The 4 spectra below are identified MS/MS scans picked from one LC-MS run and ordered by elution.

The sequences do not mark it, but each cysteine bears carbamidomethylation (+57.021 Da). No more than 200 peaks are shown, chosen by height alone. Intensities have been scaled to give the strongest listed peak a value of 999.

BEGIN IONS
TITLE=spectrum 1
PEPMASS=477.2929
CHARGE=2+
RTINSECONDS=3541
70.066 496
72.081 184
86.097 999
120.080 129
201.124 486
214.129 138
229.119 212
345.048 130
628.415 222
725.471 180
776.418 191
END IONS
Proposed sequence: VEPGALLVR (high)
Modified residues: none; Precursor mass error: +0.7 ppm; Bonds covered: 2 of 8
Labelled peaks: imm. P 70.066 | imm. V 72.081 | imm. L/I 86.097 | a2 201.124 | b2 229.119 | y6 628.415 | y7 725.471

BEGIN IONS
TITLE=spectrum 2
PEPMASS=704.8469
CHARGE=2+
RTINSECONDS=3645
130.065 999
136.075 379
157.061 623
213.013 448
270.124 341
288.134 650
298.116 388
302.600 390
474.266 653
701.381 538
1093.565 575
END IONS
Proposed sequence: EWTYQNIAQQK (high)
Modified residues: none; Precursor mass error: +0.7 ppm; Bonds covered: 3 of 10; From protein: Leucine--tRNA ligase (leuS, A0A4Y4B777)
Labelled peaks: imm. Y 136.075 | a2 288.134 | b2-H2O 298.116 | y4 474.266 | y6 701.381 | y9 1093.565

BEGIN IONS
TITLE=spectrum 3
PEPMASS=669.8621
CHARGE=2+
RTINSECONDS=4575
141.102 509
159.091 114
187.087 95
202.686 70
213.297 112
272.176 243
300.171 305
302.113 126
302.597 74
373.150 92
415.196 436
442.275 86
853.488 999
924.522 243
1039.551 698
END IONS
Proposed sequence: LWDAPVNTPGLR (high)
Modified residues: none; Precursor mass error: +0.3 ppm; Bonds covered: 4 of 11; From protein: phosphoenolpyruvate--glycerone phosphotransferase (dhaK, A0AAJ6AQX5)
Labelled peaks: imm. W 159.091 | a2 272.176 | b2 300.171 | internal-WD 302.113 | internal-WDA 373.150 | b3 415.196 | y4 442.275 | y8 853.488 | y9 924.522 | y10 1039.551

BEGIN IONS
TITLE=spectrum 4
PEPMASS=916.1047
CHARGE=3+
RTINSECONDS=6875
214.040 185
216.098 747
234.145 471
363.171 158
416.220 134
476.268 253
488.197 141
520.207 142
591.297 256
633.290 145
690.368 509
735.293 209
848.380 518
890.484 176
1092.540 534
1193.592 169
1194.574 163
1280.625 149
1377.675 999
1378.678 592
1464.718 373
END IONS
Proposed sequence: SQFEQDILSYASPSTSDSIVDLESK (very high)
Modified residues: none; Precursor mass error: +2.0 ppm; Bonds covered: 14 of 24
Labelled peaks: b2 216.098 | y2 234.145 | b3 363.171 | y4 476.268 | internal-PSTSD 488.197 | internal-FEQD 520.207 | y5 591.297 | y6 690.368 | b6 735.293 | b7 848.380 | y8 890.484 | y10 1092.540 | y11 1193.592 | y12 1280.625 | y13 1377.675 | y13 isotope 1378.678 | y14 1464.718

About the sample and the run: Organism: Microbacterium sp. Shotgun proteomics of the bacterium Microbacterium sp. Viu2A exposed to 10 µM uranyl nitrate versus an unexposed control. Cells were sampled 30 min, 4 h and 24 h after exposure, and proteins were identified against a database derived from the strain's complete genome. Proteins were subjected to digestion with trypsin. The spectra were recorded on Q Exactive HF.